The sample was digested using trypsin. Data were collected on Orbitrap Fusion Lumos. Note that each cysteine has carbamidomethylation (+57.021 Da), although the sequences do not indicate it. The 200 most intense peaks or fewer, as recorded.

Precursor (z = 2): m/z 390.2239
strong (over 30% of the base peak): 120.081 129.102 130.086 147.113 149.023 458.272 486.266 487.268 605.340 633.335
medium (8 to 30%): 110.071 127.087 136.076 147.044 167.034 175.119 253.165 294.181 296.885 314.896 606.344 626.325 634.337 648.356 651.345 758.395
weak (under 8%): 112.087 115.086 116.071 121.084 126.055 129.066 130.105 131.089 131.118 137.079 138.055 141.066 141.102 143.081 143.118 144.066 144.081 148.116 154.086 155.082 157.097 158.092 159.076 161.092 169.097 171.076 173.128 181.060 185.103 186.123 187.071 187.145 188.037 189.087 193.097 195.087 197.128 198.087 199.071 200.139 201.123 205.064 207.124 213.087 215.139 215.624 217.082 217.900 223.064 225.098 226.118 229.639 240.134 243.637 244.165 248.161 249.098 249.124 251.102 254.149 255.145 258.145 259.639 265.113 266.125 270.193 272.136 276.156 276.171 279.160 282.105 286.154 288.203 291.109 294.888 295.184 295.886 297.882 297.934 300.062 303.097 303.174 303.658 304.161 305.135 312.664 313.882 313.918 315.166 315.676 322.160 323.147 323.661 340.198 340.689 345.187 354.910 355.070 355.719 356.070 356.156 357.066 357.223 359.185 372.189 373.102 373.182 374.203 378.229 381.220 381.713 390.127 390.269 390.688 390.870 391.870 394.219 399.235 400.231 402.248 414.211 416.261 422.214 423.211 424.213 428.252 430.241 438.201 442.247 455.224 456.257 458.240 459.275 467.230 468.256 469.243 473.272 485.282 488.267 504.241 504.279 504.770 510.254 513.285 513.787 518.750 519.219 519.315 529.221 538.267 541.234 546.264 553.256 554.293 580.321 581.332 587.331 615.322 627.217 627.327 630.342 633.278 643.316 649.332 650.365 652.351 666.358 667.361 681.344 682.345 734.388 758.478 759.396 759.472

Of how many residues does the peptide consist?
Peptide length = 7 residues.

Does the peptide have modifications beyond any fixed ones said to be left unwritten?
Modifications to report: none.

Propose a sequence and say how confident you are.
KGVNSFK (prob. 0.95)

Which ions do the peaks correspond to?
* 486.266 = b5
* 129.102 = y1-H2O
* 120.081 = imm F
* 147.113 = y1
* 130.086 = y1-NH3
* 458.272 = a5
* 487.268 = b5 isotope
* 633.335 = b6
* 605.340 = a6
* 294.181 = y2
* 651.345 = y6
* 606.344 = a6 isotope
* 634.337 = b6 isotope
* 276.171 = y2-H2O
* 459.275 = a5 isotope
* 381.713 = precursor-NH3++
* 121.084 = imm F isotope
* 652.351 = y6 isotope
* 488.267 = b5 2nd isotope
* 468.256 = b5-H2O
* 130.105 = y1-H2O isotope
* 131.089 = y1-NH3 isotope
* 148.116 = y1 isotope
* 186.123 = b2
* 295.184 = y2 isotope
* 615.322 = b6-H2O
* 243.637 = b5++
* 169.097 = b2-NH3
* 469.243 = b5-NH3
* 399.235 = b4

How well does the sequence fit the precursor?
-0.6 ppm, based on a calculated m/z of 390.2241.

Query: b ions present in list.
b2, b4, b5 and b6.

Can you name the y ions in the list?
y1, y2 and y6.

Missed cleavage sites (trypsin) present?
The sequence shows 1: after K1.